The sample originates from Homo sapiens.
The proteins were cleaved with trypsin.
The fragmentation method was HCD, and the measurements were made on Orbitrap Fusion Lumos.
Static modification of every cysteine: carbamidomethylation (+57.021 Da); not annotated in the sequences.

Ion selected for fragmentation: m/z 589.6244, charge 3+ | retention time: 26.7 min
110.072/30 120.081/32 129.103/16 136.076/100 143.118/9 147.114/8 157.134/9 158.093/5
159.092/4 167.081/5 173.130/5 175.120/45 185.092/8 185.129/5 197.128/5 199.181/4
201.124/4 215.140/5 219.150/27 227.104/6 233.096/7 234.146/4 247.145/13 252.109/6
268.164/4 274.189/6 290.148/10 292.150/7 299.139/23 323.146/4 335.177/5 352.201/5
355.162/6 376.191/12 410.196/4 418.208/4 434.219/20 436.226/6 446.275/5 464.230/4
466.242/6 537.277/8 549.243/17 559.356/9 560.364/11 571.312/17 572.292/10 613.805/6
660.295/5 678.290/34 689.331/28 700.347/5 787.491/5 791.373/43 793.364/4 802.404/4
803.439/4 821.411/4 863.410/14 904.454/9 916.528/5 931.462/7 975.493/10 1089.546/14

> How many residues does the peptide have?
Length: 14 residues.

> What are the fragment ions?
175.120 is y1, 274.189 is y2, 434.219 is y3, 549.243 is y4, 678.290 is y5, 791.373 is y6, 904.454 is y7, 975.493 is y8, 1089.546 is y9, 613.805 is y10++, 802.404 is y13++, 863.410 is b7, 158.093 is y1-NH3, 299.139 is a2, 157.134 is internal-AI-CO, 185.129 is internal-AI, 197.128 is internal-TL-H2O, 215.140 is internal-TL, 252.109 is internal-HN, 323.146 is internal-HNA, 352.201 is internal-TLH, 466.242 is internal-TLHN, 110.072 is imm(H), 136.076 is imm(Y)

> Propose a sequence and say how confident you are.
YYTLHNAIIEDCVR
Confidence in the match: 0.99